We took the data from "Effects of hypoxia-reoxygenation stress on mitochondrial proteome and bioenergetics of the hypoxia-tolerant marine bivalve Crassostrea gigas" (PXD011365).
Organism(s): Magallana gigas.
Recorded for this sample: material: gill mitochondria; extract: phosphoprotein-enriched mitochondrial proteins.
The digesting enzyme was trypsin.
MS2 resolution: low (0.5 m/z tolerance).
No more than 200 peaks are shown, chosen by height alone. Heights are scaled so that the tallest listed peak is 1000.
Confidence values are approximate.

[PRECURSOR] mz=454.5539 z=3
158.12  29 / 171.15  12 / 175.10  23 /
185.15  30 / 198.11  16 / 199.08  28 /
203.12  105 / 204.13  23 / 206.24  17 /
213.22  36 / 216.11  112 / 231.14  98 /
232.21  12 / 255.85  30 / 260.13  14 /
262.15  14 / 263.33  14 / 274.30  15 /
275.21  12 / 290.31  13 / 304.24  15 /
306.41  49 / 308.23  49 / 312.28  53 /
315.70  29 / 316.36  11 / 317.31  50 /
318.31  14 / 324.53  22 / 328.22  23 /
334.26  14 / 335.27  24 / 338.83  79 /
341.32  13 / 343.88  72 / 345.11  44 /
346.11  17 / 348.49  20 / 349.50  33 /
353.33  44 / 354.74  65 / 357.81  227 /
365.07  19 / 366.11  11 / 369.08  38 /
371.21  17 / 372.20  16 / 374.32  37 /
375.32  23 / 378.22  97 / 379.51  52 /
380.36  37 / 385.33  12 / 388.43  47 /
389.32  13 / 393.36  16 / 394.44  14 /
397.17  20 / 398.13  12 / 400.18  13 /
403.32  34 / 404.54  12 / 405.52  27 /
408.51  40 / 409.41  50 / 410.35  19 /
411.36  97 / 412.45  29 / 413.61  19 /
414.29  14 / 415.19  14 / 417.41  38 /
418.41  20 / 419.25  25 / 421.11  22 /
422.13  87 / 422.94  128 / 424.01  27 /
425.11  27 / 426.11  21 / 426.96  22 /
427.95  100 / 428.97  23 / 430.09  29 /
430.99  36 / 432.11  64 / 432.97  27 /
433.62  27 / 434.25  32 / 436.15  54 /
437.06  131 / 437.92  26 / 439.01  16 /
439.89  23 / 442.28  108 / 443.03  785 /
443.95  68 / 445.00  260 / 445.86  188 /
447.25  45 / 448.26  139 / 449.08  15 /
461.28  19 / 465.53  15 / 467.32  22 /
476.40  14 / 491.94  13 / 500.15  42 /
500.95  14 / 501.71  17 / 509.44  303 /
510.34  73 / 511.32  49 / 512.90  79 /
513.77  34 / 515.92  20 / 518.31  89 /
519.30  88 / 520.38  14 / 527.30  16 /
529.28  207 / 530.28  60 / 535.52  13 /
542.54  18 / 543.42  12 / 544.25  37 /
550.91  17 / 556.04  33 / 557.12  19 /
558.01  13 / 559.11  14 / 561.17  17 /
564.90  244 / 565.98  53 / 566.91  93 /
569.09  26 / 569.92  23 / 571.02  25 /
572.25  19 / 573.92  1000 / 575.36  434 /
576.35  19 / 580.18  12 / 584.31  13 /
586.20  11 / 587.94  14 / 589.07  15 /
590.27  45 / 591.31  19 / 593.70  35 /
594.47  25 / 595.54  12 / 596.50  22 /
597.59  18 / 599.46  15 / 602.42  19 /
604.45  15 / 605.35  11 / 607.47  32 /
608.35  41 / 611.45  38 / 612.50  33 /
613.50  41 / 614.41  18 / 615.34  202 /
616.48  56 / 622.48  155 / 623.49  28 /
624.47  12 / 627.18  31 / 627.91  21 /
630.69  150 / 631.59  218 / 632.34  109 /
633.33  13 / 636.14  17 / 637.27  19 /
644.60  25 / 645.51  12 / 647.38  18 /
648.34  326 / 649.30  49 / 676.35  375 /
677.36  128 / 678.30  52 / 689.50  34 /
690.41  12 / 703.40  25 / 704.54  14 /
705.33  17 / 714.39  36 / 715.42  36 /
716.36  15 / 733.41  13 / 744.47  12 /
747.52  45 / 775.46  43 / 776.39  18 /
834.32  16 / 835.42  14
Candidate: TNEDGSFTVVHR
Probability: 0.99
Next best: none
Molecular formula: C57H88N18O21
Calculated monoisotopic mass: 1360.6371 Da
Precursor error: +2.0 ppm
Share of listed intensity explained: 25%
Cleavages seen: 6 of 11
Measured neutral mass: 1360.640 Da
Marked peaks:
175.10 → y1
411.36 → y3
611.45 → y5
509.44 → y9++
573.92 → y10++
630.69 → y11++
216.11 → b2
564.90 → y10-H2O++
443.03 → y8-H2O++ or b4-NH3
412.45 → y3 isotope